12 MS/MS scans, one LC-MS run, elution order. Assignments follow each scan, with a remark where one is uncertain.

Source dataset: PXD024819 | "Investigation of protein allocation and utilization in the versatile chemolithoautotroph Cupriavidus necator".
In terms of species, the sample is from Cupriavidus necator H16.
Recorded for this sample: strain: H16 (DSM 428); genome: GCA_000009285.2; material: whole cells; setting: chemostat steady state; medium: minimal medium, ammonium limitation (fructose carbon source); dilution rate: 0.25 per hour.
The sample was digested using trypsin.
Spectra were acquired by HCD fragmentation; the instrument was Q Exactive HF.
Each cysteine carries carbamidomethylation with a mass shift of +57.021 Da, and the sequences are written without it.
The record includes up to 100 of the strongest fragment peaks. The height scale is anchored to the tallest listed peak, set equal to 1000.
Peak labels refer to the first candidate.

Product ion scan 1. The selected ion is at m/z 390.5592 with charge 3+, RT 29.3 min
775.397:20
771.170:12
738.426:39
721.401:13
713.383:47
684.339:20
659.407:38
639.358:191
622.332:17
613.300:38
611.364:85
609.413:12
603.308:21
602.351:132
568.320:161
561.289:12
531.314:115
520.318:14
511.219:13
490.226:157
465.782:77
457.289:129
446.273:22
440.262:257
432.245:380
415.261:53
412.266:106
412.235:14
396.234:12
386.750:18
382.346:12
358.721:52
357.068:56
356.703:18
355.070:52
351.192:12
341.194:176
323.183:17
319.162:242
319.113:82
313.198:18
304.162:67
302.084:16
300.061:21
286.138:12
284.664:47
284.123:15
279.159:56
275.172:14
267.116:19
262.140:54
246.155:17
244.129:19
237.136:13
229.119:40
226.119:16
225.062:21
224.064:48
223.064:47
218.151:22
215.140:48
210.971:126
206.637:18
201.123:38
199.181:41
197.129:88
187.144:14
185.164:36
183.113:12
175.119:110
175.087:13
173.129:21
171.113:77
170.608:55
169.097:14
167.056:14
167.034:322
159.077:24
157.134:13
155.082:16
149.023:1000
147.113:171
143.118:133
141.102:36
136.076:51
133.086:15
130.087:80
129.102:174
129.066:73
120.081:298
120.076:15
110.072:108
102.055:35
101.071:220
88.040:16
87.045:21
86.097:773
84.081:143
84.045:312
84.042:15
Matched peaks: 147.113 y1, 262.140 y2, 319.162 y3, 432.245 y4, 531.314 y5, 602.351 y6, 341.194 b3, 440.262 b4, 568.320 b5, 284.664 b5^2, 639.358 b6, 738.426 b7, 129.102 y1-H2O, 130.087 y1-NH3, 244.129 y2-H2O, 713.383 y7-NH3, 356.703 y7-H2O^2, 323.183 b3-H2O, 622.332 b6-NH3, 721.401 b7-NH3, 313.198 a3, 412.266 a4, 611.364 a6, 286.138 internal LGD, 84.045 Imm-Q-NH3, 84.081 Imm-K-NH3, 86.097 Imm-L/I, 88.040 Imm-D, 101.071 Imm-Q
Peptide: (+26)-RGTVQAVLGDK
Confidence in the match: 70%
Alternative assignments: none
Neutral mass: 1168.656 Da

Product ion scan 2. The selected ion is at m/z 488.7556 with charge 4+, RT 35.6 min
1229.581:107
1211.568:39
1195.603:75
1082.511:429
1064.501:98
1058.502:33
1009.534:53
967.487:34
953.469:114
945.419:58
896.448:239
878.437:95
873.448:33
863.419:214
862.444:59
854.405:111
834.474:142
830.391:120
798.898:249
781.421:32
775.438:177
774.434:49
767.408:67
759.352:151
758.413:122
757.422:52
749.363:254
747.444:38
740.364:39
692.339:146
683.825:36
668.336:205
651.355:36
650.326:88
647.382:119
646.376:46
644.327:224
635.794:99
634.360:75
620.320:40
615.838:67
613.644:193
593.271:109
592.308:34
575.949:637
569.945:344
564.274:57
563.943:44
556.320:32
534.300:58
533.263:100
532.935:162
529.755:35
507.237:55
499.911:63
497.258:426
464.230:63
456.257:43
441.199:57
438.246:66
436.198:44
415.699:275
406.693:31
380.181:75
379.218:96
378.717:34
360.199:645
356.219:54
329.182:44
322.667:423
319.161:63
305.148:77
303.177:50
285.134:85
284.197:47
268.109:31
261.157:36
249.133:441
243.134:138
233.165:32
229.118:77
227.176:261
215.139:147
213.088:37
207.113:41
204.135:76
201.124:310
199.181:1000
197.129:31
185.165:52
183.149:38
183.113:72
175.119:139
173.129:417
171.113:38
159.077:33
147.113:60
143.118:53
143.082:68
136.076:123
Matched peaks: 175.119 y1, 303.177 y2, 360.199 y3, 497.258 y4, 249.133 y4^2, 644.327 y5, 322.667 y5^2, 759.352 y6, 380.181 y6^2, 830.391 y7, 415.699 y7^2, 945.419 y8, 1058.502 y9, 529.755 y9^2, 635.794 y11^2, 749.363 y13^2, 499.911 y13^3, 798.898 y14^2, 532.935 y14^3, 863.419 y15^2, 575.949 y15^3, 613.644 y16^3, 227.176 b2, 356.219 b3, 406.693 y7-H2O^2, 740.364 y13-H2O^2, 199.181 a2, 143.118 internal VA-CO, 171.113 internal VA, 201.124 internal EV-CO, 213.088 internal PD, 215.139 internal IE-CO, 229.118 internal EV, 243.134 internal IE, 285.134 internal FH, 441.199 internal PDLN(deam), 456.257 internal EVAR
Peptide: IIEVARPDLN(deam)ADFHGQR
Confidence in the match: 99%
Alternative assignments: none
Modifications: deamidation on N10
Molecular formula: C85H134N26O27
From protein: Phosphoribosylformylglycinamidine cyclo-ligase (purM, Q0K769)
Species: Cupriavidus necator
Neutral mass: 1950.993 Da

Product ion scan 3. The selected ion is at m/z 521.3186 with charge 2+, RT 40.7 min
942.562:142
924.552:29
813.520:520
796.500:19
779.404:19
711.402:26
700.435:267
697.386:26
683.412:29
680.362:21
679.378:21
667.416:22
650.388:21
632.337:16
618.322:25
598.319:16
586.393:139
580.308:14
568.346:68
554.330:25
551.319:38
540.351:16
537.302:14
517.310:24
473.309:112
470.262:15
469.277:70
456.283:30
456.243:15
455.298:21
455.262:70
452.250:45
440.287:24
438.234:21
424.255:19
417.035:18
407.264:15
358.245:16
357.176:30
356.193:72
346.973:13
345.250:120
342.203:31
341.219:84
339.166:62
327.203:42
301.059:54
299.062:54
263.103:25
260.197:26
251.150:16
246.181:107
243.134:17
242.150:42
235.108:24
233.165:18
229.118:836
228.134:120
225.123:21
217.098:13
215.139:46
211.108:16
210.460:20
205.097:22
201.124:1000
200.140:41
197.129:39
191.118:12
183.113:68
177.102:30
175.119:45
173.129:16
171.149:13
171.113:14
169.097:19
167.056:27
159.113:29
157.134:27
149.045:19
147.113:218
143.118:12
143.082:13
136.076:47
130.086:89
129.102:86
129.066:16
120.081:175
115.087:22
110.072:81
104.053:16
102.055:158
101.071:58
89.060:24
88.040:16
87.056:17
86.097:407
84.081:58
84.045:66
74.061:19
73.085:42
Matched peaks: 147.113 y1, 246.181 y2, 345.250 y3, 473.309 y4, 586.393 y5, 700.435 y6, 813.520 y7, 407.264 y7^2, 942.562 y8, 229.118 b2, 342.203 b3, 456.243 b4, 697.386 b6, 129.102 y1-H2O, 130.086 y1-NH3, 455.298 y4-H2O, 456.283 y4-NH3, 683.412 y6-NH3, 796.500 y7-NH3, 924.552 y8-H2O, 211.108 b2-H2O, 438.234 b4-H2O, 551.319 b5-H2O, 679.378 b6-H2O, 680.362 b6-NH3, 201.124 a2, 200.140 internal LN-CO, 215.139 internal EL-CO, 225.123 internal EL-H2O, 228.134 internal LN, 242.150 internal LQ, 243.134 internal EL, 327.203 internal QVV, 339.166 internal ELN-H2O, 341.219 internal LNL, 356.193 internal NLQ, 357.176 internal ELN, 440.287 internal LQVV, 455.262 internal NLQV, 469.277 internal LNLQ, 470.262 internal ELNL, 84.045 Imm-E-H2O, 84.081 Imm-K-NH3, 86.097 Imm-L/I, 87.056 Imm-N, 101.071 Imm-Q, 102.055 Imm-E
Peptide: VELNLQVVK
Confidence in the match: 99%
Alternative assignments: none
Modifications: none
Molecular formula: C47H84N12O14
From protein: Phasin (phaP1, Q0KBV4)
Species: Cupriavidus necator
Neutral mass: 1040.623 Da
Cleavage: one end was not made by the enzyme

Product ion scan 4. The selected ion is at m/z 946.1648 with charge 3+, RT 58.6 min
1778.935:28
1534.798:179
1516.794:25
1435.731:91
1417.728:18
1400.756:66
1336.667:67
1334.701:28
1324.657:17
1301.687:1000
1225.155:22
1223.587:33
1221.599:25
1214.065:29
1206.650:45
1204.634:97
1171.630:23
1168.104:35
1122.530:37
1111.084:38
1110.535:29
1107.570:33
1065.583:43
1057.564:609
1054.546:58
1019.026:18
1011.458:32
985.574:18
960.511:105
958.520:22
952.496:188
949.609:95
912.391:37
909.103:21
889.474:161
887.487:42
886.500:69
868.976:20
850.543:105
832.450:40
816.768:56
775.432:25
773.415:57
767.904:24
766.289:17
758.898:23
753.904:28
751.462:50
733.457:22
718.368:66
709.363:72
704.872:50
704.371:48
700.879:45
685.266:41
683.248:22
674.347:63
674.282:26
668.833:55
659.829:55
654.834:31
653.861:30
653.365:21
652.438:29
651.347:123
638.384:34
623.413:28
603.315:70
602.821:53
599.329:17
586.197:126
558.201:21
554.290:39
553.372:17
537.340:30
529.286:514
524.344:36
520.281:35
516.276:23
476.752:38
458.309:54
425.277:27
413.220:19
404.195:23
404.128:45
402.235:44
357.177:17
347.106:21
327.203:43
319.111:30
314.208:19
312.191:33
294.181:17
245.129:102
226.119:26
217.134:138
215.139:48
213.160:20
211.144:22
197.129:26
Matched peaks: -
Peptide: unidentified
Neutral mass: 2835.473 Da

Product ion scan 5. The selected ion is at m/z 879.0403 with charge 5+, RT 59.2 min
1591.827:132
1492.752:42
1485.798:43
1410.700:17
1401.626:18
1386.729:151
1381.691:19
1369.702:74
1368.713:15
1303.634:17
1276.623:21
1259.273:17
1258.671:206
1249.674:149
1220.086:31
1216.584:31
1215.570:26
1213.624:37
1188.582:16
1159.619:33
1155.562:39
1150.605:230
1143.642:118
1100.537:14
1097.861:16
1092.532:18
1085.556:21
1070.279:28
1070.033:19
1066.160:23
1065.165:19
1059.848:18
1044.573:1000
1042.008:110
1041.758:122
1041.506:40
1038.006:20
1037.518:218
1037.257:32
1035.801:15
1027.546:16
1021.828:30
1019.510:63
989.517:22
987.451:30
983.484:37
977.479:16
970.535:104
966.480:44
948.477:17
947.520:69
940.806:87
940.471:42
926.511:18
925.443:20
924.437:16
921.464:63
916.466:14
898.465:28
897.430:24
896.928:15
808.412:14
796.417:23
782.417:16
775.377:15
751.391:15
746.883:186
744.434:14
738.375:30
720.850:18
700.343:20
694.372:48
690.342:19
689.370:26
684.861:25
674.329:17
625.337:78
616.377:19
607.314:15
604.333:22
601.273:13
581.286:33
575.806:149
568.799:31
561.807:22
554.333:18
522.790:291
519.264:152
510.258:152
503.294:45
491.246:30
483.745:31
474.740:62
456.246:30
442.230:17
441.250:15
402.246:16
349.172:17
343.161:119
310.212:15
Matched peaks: 402.246 y4, 503.294 y5, 616.377 y6, 744.434 y7, 970.535 y9, 1085.556 y10, 1303.634 y12, 720.850 y13^2, 1155.562 y20^2, 1220.086 y21^2, 1276.623 y22^2, 1381.691 y24^2, 921.464 y24^3, 940.471 y25^3, 983.484 y26^3, 1021.828 y27^3, 1097.861 y29^3, 926.511 b9, 1213.624 b12, 607.314 b12^2, 897.430 y16-NH3^2, 940.806 y25^3 13C
Peptide: LIGATAHYVTADLDEGPIIEQEIERVDHSMDPEQLTAVGR at M+2
Confidence in the match: 90%
Alternative assignments: none
Modifications: none
Molecular formula: C189H302N52O66S
From protein: Formyltetrahydrofolate deformylase (purU, Q0K8S8)
Species: Cupriavidus necator
Neutral mass: 4390.165 Da (M+2 peak)

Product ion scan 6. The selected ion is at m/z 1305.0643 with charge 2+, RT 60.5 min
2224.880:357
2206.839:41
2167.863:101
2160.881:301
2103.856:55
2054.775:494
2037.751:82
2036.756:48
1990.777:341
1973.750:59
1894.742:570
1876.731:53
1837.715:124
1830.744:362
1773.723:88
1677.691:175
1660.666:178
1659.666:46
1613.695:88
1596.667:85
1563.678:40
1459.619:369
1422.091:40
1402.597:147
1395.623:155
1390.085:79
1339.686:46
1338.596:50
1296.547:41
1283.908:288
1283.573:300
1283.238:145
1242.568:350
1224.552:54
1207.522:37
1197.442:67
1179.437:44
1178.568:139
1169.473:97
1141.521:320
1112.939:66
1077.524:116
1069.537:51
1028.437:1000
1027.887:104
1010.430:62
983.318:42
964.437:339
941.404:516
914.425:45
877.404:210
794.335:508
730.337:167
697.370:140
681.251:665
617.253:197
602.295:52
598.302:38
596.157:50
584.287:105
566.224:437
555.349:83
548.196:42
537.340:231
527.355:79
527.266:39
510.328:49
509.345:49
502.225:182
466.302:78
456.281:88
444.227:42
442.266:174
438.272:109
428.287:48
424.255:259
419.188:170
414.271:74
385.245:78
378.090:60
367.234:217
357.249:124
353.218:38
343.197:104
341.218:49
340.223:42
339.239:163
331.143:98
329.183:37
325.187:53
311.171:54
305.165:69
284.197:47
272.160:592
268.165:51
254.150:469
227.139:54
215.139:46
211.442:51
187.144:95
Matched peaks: 419.188 y3, 566.224 y4, 681.251 y5, 794.335 y6, 941.404 y7, 1028.437 y8, 1141.521 y9, 1242.568 y10, 1402.597 y11, 1459.619 y12, 1677.691 y13, 1837.715 y14, 1894.742 y15, 2054.775 y16, 1027.887 y16^2, 2167.863 y17, 2224.880 y18, 1112.939 y18^2, 272.160 b3, 385.245 b4, 442.266 b5, 555.349 b6, 1207.522 b11, 502.225 y4-CH4SO, 617.253 y5-CH4SO, 730.337 y6-CH4SO, 877.404 y7-CH4SO, 964.437 y8-CH4SO, 1010.430 y8-H2O, 1077.524 y9-CH4SO, 1178.568 y10-CH4SO, 1224.552 y10-H2O, 1338.596 y11-CH4SO, 1395.623 y12-CH4SO, 1613.695 y13-CH4SO, 1659.666 y13-H2O, 1660.666 y13-NH3, 1773.723 y14-CH4SO, 1830.744 y15-CH4SO, 1876.731 y15-H2O, 1990.777 y16-CH4SO, 2036.756 y16-H2O, 2037.751 y16-NH3, 2103.856 y17-CH4SO, 2160.881 y18-CH4SO, 254.150 b3-H2O, 367.234 b4-H2O, 424.255 b5-H2O, 537.340 b6-H2O, 697.370 b7-H2O, 914.425 b9-H2O, 1563.678 b14-H2O, 357.249 a4, 414.271 a5, 527.355 a6, 1296.547 prec-NH3^2, 187.144 internal TI-CO, 215.139 internal TI, 284.197 internal IGL, 331.143 internal GLC, 343.197 internal ATIG, 378.090 internal CGC, 444.227 internal IGLC, 596.157 internal CGCW(diox)
Peptide: VATIGLCGCW(diox)GCTLSFLDM(ox)DER
Confidence in the match: 90%
Alternative assignments: none
Modifications: dioxidation on W10 and oxidation on M19
Molecular formula: C108H169N29O38S4
Neutral mass: 2608.114 Da

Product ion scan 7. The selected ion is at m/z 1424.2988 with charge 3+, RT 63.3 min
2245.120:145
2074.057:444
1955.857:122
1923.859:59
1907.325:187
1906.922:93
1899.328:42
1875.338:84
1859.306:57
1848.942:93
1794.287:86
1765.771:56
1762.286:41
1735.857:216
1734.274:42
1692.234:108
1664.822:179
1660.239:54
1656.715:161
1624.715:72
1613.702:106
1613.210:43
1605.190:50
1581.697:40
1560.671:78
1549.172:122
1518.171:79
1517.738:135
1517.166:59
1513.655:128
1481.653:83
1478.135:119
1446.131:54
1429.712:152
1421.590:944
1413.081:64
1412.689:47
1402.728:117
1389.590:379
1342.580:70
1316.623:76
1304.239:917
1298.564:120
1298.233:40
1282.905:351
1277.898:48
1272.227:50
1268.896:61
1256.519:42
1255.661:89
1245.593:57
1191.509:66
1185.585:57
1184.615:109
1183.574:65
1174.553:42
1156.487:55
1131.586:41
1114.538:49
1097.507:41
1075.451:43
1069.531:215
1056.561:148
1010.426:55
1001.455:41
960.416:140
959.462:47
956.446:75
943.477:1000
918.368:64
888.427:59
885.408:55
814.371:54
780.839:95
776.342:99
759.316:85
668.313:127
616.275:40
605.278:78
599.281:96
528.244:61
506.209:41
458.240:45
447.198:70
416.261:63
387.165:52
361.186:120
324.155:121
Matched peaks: 668.313 y5, 960.416 y7, 1075.451 y8, 616.275 y9^2, 1560.671 y12, 780.839 y12^2, 918.368 y14^2, 1010.426 y16^2, 1191.509 y19^2, 1421.590 y23^2, 1478.135 y24^2, 1513.655 y25^2, 1549.172 y26^2, 1613.210 y27^2, 1656.715 y28^2, 1692.234 y29^2, 1765.771 y30^2, 1794.287 y31^2, 1907.325 y33^2, 1955.857 y34^2, 1304.239 y34^3, 361.186 b3, 458.240 b4, 888.427 b8, 959.462 b9, 1174.553 b11, 1245.593 b12, 1316.623 b13, 1429.712 b14, 447.198 y3-NH3, 1342.580 y10-H2O, 1389.590 y23-CH4SO^2, 1413.081 y23-NH3^2, 1446.131 y24-CH4SO^2, 1481.653 y25-CH4SO^2, 1517.166 y26-CH4SO^2, 1624.715 y28-CH4SO^2, 1660.239 y29-CH4SO^2, 1762.286 y31-CH4SO^2, 1875.338 y33-CH4SO^2, 1923.859 y34-CH4SO^2, 1412.689 b14-NH3, 324.155 internal PPE, 528.244 internal PPEGF, 599.281 internal PPEGFA, 1613.702 y27^2 13C
Peptide: VFNPPEGFASQAAIPSM(ox)EAYQALCDEAERDYEGFW(diox)AR
Confidence in the match: 85%
Alternative assignments: none
Modifications: oxidation on M17 and dioxidation on W35
Molecular formula: C188H268N48O63S2
From protein: Acetyl-coenzyme A synthetase (acsA, P31638)
Species: Cupriavidus necator
Neutral mass: 4269.875 Da

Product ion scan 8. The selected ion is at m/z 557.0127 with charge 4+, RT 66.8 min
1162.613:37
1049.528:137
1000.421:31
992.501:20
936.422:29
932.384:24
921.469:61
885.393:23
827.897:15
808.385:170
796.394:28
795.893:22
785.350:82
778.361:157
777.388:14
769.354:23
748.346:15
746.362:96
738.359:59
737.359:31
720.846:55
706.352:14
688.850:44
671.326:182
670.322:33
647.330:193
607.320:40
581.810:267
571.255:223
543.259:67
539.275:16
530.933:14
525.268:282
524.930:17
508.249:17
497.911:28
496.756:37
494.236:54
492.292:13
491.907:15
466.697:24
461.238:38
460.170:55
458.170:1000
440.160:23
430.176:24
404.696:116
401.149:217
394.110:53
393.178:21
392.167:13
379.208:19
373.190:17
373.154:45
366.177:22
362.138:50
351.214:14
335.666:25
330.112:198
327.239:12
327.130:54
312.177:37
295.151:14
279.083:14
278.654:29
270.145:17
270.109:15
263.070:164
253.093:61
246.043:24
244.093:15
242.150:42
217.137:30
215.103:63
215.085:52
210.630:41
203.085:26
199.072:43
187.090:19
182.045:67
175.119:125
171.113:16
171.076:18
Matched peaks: 175.119 y1, 312.177 y2, 278.654 y4^2, 671.326 y5, 808.385 y6, 404.696 y6^2, 921.469 y7, 461.238 y7^2, 992.501 y8, 496.756 y8^2, 1049.528 y9, 525.268 y9^2, 1162.613 y10, 581.810 y10^2, 647.330 y11^2, 720.846 y12^2, 778.361 y13^2, 827.897 y14^2, 215.085 b2, 330.112 b3, 401.149 b4, 458.170 b5, 571.255 b6, 670.322 b7, 785.350 b8, 932.384 b9, 295.151 y2-NH3, 539.275 y4-NH3, 688.850 y12-CH4SO^2, 746.362 y13-CH4SO^2, 769.354 y13-H2O^2, 795.893 y14-CH4SO^2, 440.160 b5-H2O, 187.090 a2, 373.154 a4, 430.176 a5, 543.259 a6, 171.113 internal GL, 215.103 internal VD, 242.150 internal AGL, 244.093 internal GDA, 253.093 internal HD, 263.070 internal DM(ox), 279.083 internal M(ox)M, 362.138 internal VDM(ox), 366.177 internal LHD, 373.190 internal MLGA, 379.208 internal GALH, 392.167 internal M(ox)ML, 394.110 internal DM(ox)M, 796.394 y14-CH4SO^2 13C
Peptide: (+26)-MGDAGLVDM(ox)MLGALHDPFHR
Confidence in the match: 85%
Alternative assignments: none
Modifications: an acetaldehyde adduct on the N-terminus and oxidation on M9
From protein: Beta-ketothiolase BktB (bktB, Q0KBP1)
Species: Cupriavidus necator
Neutral mass: 2224.022 Da

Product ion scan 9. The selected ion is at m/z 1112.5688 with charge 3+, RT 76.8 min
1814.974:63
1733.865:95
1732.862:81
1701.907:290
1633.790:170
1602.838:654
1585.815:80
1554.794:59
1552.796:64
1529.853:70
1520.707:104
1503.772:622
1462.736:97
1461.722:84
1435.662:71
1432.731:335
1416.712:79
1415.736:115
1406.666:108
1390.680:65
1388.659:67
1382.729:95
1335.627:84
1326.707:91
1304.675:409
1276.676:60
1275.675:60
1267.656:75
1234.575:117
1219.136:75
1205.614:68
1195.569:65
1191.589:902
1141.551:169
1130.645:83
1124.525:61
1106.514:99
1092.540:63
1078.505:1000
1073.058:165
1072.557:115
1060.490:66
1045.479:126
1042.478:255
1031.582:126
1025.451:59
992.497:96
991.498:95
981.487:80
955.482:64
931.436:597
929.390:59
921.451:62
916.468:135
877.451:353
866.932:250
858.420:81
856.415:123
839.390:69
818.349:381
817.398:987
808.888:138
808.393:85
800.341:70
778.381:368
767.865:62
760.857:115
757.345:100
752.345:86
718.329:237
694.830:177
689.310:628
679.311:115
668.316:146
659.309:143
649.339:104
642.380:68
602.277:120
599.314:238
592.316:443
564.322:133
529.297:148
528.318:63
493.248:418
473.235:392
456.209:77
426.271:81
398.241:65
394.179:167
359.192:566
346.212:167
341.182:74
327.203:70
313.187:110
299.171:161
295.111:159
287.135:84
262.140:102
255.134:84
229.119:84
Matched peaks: 262.140 y2, 359.192 y3, 473.235 y4, 602.277 y5, 689.310 y6, 818.349 y7, 931.436 y8, 1078.505 y9, 1191.589 y10, 1304.675 y11, 1432.731 y12, 1503.772 y13, 1602.838 y14, 1701.907 y15, 346.212 b3, 493.248 b4, 592.316 b5, 649.339 b6, 778.381 b7, 877.451 b8, 991.498 b9, 1106.514 b10, 1234.575 b11, 1335.627 b12, 1406.666 b13, 1520.707 b14, 1633.790 b15, 1732.862 b16, 341.182 y3-H2O, 456.209 y4-NH3, 800.341 y7-H2O, 1060.490 y9-H2O, 1585.815 y14-NH3, 528.318 b5-CH4SO, 1388.659 b13-H2O, 564.322 a5, 229.119 internal EV, 287.135 internal TAN, 295.111 internal FM(ox), 299.171 internal ANL, 313.187 internal AQL, 327.203 internal NLV, 394.179 internal VFM(ox), 398.241 internal ANLV, 426.271 internal NLVV, 992.497 b9 13C, 1733.865 b16 13C
Peptide: VVFM(ox)VGEVNDQTANLVVAQLLFLESENPDK at M+1
Confidence in the match: 99%
Alternative assignments: none
Modifications: oxidation on M4
Molecular formula: C148H236N36O49S
From protein: ATP-dependent Clp protease proteolytic subunit (clpP, Q0KBK4)
Species: Cupriavidus necator
Neutral mass: 3334.685 Da (M+1 peak)

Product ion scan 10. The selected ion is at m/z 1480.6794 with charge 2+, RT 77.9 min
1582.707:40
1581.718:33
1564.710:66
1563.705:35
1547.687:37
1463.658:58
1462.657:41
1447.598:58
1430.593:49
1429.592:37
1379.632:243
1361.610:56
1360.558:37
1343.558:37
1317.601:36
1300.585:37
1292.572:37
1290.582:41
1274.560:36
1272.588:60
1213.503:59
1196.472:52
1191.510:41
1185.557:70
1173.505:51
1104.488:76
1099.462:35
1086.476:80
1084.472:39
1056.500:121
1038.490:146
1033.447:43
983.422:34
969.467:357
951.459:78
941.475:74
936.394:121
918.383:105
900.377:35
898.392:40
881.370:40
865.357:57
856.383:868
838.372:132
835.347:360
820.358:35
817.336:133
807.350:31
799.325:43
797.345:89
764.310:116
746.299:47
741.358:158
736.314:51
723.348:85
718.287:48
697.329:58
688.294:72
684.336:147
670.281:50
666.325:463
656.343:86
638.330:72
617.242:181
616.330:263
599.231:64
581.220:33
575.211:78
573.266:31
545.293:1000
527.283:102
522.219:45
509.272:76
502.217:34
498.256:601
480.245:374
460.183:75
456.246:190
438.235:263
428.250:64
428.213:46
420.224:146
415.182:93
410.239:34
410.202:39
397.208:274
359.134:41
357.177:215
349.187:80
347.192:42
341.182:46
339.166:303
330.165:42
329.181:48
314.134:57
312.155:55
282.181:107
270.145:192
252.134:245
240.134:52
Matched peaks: 347.192 y4, 545.293 y6, 616.330 y7, 1379.632 y14, 282.181 b3, 397.208 b4, 498.256 b5, 684.336 b6, 741.358 b7, 856.383 b8, 969.467 b9, 1056.500 b10, 1317.601 b12, 1581.718 b14, 329.181 y4-H2O, 527.283 y6-H2O, 1361.610 y14-H2O, 480.245 b5-H2O, 666.325 b6-H2O, 723.348 b7-H2O, 838.372 b8-H2O, 951.459 b9-H2O, 1038.490 b10-H2O, 1185.557 b11-H2O, 1300.585 b12-NH3, 1462.657 b13-H2O, 1463.658 b13-NH3, 1563.705 b14-H2O, 656.343 a6, 941.475 a9, 252.134 internal APT-H2O, 270.145 internal APT, 312.155 internal LDT-H2O, 314.134 internal PTD, 330.165 internal LDT, 341.182 internal APTA, 357.177 internal PTAS, 359.134 internal WGD, 415.182 internal TPTD, 456.246 internal PTASV, 460.183 internal DTWG, 502.217 internal PTDTS, 617.242 internal PTDTSD, 1582.707 b14 13C
Peptide: (+26)-AALDTWGDISFNYTPTDTSDFAPTASVA
Confidence in the match: 40%
Alternative assignments: none
Neutral mass: 2959.344 Da

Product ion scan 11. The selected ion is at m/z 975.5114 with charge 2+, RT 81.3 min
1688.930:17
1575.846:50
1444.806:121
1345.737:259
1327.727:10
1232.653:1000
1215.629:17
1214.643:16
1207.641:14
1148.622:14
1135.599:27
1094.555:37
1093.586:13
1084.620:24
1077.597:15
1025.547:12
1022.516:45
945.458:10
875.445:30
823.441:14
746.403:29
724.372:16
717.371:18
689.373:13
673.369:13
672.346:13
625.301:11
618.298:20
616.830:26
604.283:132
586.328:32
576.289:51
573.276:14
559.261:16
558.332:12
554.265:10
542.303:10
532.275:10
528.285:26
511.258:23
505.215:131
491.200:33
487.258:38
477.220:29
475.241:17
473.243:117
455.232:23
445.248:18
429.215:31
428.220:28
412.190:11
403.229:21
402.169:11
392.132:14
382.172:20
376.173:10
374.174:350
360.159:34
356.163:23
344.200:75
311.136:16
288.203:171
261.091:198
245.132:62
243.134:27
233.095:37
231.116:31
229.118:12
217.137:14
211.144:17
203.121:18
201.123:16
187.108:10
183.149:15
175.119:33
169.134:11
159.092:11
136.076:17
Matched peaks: 175.119 y1, 288.203 y2, 403.229 y3, 532.275 y4, 746.403 y6, 875.445 y7, 1022.516 y8, 1135.599 y9, 1232.653 y10, 616.830 y10^2, 1345.737 y11, 673.369 y11^2, 1444.806 y12, 1575.846 y13, 1688.930 y14, 261.091 b2, 374.174 b3, 505.215 b4, 604.283 b5, 717.371 b6, 1214.643 y10-H2O, 1215.629 y10-NH3, 1327.727 y11-H2O, 356.163 b3-H2O, 233.095 a2, 477.220 a4, 576.289 a5, 689.373 a6, 183.149 internal IP-CO, 201.123 internal DL-CO, 203.121 internal MV-CO, 211.144 internal IP, 217.137 internal LM-CO, 229.118 internal DL, 231.116 internal MV, 243.134 internal EL, 245.132 internal LM, 344.200 internal LMV, 473.243 internal ELMV, 487.258 internal PLFE
Peptide: MELMVIPLFETIEDLR at M+1
Confidence in the match: 99%
Alternative assignments: none
Modifications: none
Molecular formula: C88H145N19O26S2
From protein: Phosphoenolpyruvate carboxylase (ppc, Q0K7M4)
Species: Cupriavidus necator
Neutral mass: 1949.008 Da (M+1 peak)

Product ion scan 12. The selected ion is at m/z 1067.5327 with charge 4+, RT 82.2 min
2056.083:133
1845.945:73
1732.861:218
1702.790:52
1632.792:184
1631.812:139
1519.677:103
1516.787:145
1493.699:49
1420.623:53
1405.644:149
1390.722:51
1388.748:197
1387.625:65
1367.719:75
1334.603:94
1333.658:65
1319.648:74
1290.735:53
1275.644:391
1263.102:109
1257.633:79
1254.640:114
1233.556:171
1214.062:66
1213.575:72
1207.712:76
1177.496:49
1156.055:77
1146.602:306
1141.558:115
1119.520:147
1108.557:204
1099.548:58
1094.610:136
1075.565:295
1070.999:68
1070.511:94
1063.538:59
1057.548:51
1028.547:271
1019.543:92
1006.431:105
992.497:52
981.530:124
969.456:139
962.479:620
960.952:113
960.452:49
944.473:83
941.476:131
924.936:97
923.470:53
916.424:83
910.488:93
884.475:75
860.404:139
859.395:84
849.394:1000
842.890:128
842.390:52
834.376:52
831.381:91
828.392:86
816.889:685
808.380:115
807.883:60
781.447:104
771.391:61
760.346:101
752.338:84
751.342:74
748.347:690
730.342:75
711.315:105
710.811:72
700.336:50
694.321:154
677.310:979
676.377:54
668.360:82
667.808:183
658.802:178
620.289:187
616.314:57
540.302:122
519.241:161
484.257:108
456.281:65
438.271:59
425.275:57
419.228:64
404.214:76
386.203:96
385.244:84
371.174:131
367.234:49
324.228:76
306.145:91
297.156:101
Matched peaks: 404.214 y3, 519.241 y4, 620.289 y5, 677.310 y6, 748.347 y7, 849.394 y8, 962.479 y9, 1075.565 y10, 1146.602 y11, 1275.644 y12, 1516.787 y15, 1631.812 y16, 1732.861 y17, 1845.945 y18, 923.470 y18^2, 2056.083 y20, 1028.547 y20^2, 1108.557 y21^2, 385.244 b4, 456.281 b5, 616.314 b6, 859.395 b8, 1006.431 b9, 1119.520 b10, 1233.556 b11, 1334.603 b12, 1405.644 b13, 1519.677 b14, 386.203 y3-H2O, 831.381 y8-H2O, 944.473 y9-H2O, 1057.548 y10-H2O, 1257.633 y12-H2O, 1019.543 y20-H2O^2, 1099.548 y21-H2O^2, 367.234 b4-H2O, 438.271 b5-H2O, 1387.625 b13-H2O, 1702.790 b16-NH3, 306.145 internal SFA, 324.228 internal PLL, 371.174 internal LCP, 419.228 internal LSFA, 425.275 internal PLLT, 484.257 internal LCPL, 540.302 internal PLLTD, 860.404 b8 13C
Peptide: LVATACNEM(ox)LNTANLSFALCPLLTDGAIEALLTAGTDEQK at M+1
Confidence in the match: 99%
Alternative assignments: none
Modifications: oxidation on M9
Molecular formula: C182H301N47O64S3
From protein: 3-methylmercaptopropionyl-CoA dehydrogenase (H16_A0816, Q0KDF8)
Species: Cupriavidus necator
Neutral mass: 4266.102 Da (M+1 peak)